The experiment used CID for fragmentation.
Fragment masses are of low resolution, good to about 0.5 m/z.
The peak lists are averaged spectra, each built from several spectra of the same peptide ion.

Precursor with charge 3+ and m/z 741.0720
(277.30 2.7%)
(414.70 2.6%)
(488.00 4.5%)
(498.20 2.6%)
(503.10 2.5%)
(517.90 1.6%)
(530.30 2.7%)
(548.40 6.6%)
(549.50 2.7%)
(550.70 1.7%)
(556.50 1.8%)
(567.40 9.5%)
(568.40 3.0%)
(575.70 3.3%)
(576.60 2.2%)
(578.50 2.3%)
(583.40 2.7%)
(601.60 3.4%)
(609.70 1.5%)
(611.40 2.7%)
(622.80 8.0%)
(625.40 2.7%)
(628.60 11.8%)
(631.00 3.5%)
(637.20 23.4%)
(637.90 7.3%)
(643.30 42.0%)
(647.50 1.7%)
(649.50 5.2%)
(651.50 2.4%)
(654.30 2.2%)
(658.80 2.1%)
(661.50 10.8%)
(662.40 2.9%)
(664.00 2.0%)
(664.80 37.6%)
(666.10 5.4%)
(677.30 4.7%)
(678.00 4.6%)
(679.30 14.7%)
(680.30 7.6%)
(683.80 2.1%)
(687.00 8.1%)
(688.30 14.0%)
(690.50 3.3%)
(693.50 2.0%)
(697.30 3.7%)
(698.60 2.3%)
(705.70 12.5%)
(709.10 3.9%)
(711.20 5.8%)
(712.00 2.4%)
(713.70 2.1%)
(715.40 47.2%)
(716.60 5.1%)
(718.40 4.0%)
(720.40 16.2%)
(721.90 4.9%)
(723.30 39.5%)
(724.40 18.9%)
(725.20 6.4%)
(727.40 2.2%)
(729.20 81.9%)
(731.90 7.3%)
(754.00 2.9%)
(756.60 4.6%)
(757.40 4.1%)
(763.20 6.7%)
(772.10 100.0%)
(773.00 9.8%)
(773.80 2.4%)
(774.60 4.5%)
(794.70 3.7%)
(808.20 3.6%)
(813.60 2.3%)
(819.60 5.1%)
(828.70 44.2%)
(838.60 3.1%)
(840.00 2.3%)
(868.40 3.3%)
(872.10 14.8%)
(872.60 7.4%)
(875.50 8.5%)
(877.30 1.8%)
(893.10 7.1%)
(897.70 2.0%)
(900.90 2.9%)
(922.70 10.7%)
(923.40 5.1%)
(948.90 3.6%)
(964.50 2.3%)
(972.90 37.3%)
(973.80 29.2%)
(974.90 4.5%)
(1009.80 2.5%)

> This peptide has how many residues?
20 residues long.

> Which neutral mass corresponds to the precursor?
It is 2220.194 Da, since (m/z − 1.00728) × 3 gives that value.

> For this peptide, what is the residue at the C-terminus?
R, arginine.

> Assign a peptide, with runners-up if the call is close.
LYTTSILTPGSIFFLPHGTR (99%)

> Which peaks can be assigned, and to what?
567.40 is y5+, 568.40 is y5+ 13C, 664.80 is y12++, 679.30 is b6+, 715.40 is y13++, 772.10 is y14++, 828.70 is y15++, 872.10 is y16++, 875.50 is b8-H2O+, 922.70 is y17++, 972.90 is y18++